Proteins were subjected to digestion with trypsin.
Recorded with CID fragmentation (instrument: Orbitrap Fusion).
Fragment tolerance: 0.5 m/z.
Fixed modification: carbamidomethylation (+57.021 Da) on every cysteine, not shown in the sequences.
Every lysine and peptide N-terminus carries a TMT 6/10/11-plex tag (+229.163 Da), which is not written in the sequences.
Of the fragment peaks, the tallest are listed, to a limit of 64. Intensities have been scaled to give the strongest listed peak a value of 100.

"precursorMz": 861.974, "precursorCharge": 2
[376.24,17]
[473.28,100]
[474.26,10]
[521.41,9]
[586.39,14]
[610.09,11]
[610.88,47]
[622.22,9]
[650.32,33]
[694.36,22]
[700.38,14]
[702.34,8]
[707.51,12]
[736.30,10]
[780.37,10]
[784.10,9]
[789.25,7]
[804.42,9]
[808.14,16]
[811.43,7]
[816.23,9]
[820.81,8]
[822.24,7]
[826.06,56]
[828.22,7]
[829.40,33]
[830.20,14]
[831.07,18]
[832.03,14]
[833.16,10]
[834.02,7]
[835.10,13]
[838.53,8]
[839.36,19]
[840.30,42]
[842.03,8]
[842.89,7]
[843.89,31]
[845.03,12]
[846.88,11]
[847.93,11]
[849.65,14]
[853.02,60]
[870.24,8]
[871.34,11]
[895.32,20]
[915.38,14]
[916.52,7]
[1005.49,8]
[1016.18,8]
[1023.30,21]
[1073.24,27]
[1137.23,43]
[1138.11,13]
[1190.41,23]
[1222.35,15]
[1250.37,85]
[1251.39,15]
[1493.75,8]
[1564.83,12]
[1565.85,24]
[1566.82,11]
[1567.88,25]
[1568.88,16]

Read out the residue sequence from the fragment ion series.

Converting the precursor at m/z 861.974 (2+) to neutral mass gives 1721.933 Da.

The y series goes from the C-terminus, and its starting value is water plus a proton (19.018):
y1 376.24: +357.22 = K(+229.16)
y2 473.28: +97.04 = P
y3 586.39: +113.11 = L/I
y4 700.38: +113.99 = N
y5 828.22: +127.84 = Q
y6 915.38: +87.16 = S
y7 1016.18: +100.80 = T
y8 1073.24: +57.06 = G
From the last y ion up to MH+: 649.70 = a stretch of undetermined residues

b series, read from the N-terminus, beginning at a proton (1.007):
b? 650.32: +649.31 = a stretch of undetermined residues
b? 808.14: +157.82 = a gap that may be A + S, or G + T (this step gives no order)
b? 895.32: +87.18 = S
b? 1023.30: +127.98 = Q
b? 1137.23: +113.93 = N
b? 1250.37: +113.14 = L/I
End of the b ladder to MH+ - H2O: 454.56 = a gap that may be K(+229.16) + P (this step gives no order)

These singly charged ions give only part of the sequence: <gap 649.31>GTSQNLPK. L stands for leucine or isoleucine, which have the same mass.

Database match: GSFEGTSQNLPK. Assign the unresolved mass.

- [TMT6plex]-GSFE: calculated 649.327, observed 649.31
Peptide mass: 1721.935 Da (calculated).

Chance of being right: 99%
Fragment assignments: 376.24 y1; 473.28 y2; 474.26 y2 iso1; 586.39 y3; 622.22 a4; 650.32 b4; 700.38 y4; 808.14 b6; 811.43 y5-NH3; 828.22 y5; 853.02 parent-H2O++; 895.32 b7; 915.38 y6; 916.52 y6 iso1; 1005.49 b8-H2O; 1016.18 y7; 1023.30 b8; 1073.24 y8; 1137.23 b9; 1138.11 b9 iso1; 1250.37 b10; 1251.39 b10 iso1